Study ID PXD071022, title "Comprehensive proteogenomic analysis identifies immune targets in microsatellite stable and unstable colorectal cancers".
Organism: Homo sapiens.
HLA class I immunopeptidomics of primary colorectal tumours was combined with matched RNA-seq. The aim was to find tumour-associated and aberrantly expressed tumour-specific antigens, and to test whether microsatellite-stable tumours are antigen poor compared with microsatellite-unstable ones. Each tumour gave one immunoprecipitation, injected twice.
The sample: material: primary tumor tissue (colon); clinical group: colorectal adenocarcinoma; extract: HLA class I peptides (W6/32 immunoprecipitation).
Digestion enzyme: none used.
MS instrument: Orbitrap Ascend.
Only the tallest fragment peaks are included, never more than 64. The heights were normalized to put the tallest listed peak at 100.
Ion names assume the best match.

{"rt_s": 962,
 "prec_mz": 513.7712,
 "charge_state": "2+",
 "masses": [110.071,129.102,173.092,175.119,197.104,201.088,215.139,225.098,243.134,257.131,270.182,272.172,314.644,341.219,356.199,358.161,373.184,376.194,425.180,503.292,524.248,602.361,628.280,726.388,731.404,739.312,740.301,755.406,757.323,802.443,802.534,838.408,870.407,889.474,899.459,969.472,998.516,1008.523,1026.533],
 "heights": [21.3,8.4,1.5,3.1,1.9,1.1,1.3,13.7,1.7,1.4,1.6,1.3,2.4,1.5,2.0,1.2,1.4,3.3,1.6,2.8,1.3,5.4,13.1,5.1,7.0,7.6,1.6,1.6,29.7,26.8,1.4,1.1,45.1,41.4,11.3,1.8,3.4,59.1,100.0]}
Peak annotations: y(1) at 175.119, y(4) at 503.292, y(5) at 602.361, y(6) at 731.404, y(7) at 802.443, y(8) at 889.474, b(2) at 225.098, b(4) at 425.180, b(5) at 524.248, y(3)-17 at 373.184, a(2) at 197.104, precursor at 1026.533, internal VIQ at 341.219, imm. H at 110.071
Peptide call: HSAEVIQSR
Match confidence: 0.99
Calculated mass: 1025.5254 Da; Share of listed intensity explained: 52%; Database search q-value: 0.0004; Species: Homo sapiens; Precursor neutral mass: 1025.528 Da
Another precursor seems to contribute: GVIEDHSNR (2+, m/z 513.75): b(3) at 270.182, y(3) at 376.194, y(5) at 628.280, y(6) at 757.323, y(7) at 870.407, y(8) at 969.472